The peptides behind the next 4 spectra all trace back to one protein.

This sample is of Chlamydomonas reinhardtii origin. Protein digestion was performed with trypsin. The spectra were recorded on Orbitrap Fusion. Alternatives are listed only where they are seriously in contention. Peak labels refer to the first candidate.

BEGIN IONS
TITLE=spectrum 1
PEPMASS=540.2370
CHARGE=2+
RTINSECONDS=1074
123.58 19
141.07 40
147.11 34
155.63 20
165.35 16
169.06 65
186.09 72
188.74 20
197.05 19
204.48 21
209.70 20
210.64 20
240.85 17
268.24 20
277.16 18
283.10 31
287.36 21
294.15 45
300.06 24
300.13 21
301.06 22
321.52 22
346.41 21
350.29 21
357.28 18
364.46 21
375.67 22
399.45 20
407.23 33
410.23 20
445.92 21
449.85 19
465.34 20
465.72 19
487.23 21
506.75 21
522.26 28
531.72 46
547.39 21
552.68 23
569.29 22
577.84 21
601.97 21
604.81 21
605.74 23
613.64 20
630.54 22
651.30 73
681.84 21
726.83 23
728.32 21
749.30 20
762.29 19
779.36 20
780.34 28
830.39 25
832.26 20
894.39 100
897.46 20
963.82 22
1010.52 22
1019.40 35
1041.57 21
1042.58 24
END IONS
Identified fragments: 147.11 -> y1, 169.06 -> b2-NH3, 186.09 -> b2, 283.10 -> b3-NH3, 294.15 -> y2, 300.13 -> b3, 407.23 -> y3, 522.26 -> y4, 531.72 -> precursor-NH3^2+, 651.30 -> y5, 780.34 -> y6, 830.39 -> y7-CH4SO, 894.39 -> y7
Proposed peptide: ANNEEDLM(+15.99)K
Chance of being right: 99%

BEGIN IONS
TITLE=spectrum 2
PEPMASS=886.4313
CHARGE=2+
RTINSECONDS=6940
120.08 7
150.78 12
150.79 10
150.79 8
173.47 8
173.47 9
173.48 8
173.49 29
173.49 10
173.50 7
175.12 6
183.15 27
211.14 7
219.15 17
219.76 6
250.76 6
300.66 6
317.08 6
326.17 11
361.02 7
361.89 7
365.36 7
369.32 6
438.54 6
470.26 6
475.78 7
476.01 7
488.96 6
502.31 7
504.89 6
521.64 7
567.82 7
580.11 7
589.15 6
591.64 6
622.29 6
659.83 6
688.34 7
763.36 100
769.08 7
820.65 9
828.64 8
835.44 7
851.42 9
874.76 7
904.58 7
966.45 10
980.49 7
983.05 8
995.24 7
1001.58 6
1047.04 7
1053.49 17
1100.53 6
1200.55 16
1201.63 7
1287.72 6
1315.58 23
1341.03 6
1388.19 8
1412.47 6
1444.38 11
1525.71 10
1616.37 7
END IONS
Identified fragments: 120.08 -> Imm-F, 175.12 -> y1, 219.15 -> a2, 326.17 -> PID internal, 763.36 -> y13^2+, 851.42 -> y7, 966.45 -> y8, 1053.49 -> y9, 1200.55 -> y10, 1315.58 -> y11, 1525.71 -> y13
Proposed peptide: FVPIDFSDVDTVFDR
Chance of being right: 99%

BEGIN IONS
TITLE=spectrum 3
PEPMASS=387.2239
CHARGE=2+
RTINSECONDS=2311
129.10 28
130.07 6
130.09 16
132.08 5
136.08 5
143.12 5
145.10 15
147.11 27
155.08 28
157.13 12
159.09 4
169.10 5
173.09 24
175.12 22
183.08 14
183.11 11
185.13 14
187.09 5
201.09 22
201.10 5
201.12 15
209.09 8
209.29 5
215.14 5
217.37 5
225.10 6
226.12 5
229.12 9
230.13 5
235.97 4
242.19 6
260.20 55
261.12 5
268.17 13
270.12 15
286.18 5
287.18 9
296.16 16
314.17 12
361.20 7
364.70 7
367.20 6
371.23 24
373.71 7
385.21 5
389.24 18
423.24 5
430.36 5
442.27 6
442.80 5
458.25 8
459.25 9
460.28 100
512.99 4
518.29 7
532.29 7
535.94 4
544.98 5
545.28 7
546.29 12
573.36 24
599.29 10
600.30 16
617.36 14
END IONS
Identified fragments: 129.10 -> y1-H2O, 130.09 -> y1-NH3, 147.11 -> y1, 157.13 -> AI-CO internal, 173.09 -> a2, 183.08 -> b2-H2O, 185.13 -> AI internal, 201.09 -> b2, 242.19 -> y2-H2O, 260.20 -> y2, 286.18 -> a3, 287.18 -> y5^2+, 296.16 -> b3-H2O, 314.17 -> b3, 367.20 -> b4-H2O, 371.23 -> y3-H2O, 385.21 -> b4, 389.24 -> y3, 442.27 -> y4-H2O, 460.28 -> y4, 573.36 -> y5
Proposed peptide: EAIAEIK
Chance of being right: 99%

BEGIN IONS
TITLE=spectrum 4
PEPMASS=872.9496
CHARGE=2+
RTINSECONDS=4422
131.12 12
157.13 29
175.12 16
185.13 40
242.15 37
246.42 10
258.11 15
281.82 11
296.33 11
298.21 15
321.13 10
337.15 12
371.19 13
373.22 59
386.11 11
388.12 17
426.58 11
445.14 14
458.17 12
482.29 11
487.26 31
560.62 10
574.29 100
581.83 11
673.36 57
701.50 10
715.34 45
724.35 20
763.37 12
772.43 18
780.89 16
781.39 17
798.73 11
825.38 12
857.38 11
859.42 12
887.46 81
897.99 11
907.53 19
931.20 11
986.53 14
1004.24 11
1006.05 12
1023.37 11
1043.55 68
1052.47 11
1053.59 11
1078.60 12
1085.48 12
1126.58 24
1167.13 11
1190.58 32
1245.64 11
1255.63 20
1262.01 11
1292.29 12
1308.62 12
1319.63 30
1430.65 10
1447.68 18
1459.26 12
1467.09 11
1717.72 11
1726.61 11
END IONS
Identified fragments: 157.13 -> a2, 175.12 -> y1, 185.13 -> b2, 242.15 -> LQ internal, 258.11 -> QE internal, 298.21 -> b3, 371.19 -> LQE internal, 373.22 -> y3, 487.26 -> y4, 574.29 -> y5, 673.36 -> y6, 715.34 -> y13-H2O^2+, 724.35 -> y13^2+, 772.43 -> y7, 780.89 -> y14^2+, 781.39 -> y14^2+ iso1, 887.46 -> y8, 986.53 -> y9, 1043.55 -> y10, 1126.58 -> y11-CH4SO, 1190.58 -> y11, 1255.63 -> y12-CH4SO, 1319.63 -> y12, 1430.65 -> y13-NH3, 1447.68 -> y13
Proposed peptide: ALLQEM(+15.99)GVDVVSNPTR
Chance of being right: 99%

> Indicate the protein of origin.
ATP-grasp domain-containing protein (CHLRE_13g582800v5, A0A2K3D0I5).

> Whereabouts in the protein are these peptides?
ALLQEMGVDVVSNPTR (159-174), FVPIDFSDVDTVFDR (235-249), ANNEEDLMK (354-362), EAIAEIK (604-610).

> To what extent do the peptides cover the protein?
Residue count: 47 covered of 625 total (8%).